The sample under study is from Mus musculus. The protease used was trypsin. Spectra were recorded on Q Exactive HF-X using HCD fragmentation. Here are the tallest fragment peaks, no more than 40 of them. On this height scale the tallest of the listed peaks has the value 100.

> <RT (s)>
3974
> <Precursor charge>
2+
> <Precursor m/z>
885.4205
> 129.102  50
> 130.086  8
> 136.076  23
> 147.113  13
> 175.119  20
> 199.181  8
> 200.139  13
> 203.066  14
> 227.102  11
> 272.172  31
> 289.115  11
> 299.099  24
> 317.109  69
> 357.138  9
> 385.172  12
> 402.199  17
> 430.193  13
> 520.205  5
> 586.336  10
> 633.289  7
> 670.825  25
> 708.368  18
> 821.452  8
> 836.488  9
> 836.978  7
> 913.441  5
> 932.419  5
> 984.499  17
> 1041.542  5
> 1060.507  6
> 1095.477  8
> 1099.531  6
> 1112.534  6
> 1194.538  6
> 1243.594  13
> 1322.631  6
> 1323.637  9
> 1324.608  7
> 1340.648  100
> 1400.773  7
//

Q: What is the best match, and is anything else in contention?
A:
* DSNIPGSDYINANYVK - 0.99

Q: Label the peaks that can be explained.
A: y1 at 147.113 | y6 at 708.368 | y7 at 821.452 | y9 at 1099.531 | y11 at 1243.594 | y12 at 1340.648 | y12²⁺ at 670.825 | b2 at 203.066 | b3 at 317.109 | b4 at 430.193 | y1-H2O at 129.102 | y1-NH3 at 130.086 | y12-H2O at 1322.631 | b3-H2O at 299.099 | a3 at 289.115 | a4 at 402.199 | int(PGSD) at 357.138 | int(PGSDY) at 520.205 | int(PGSDYI) at 633.289 | imm. Y at 136.076 | y12-H2O 13C at 1323.637

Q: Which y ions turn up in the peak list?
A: y1, y6, y7, y9, y11 and y12.

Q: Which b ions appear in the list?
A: b2, b3 and b4.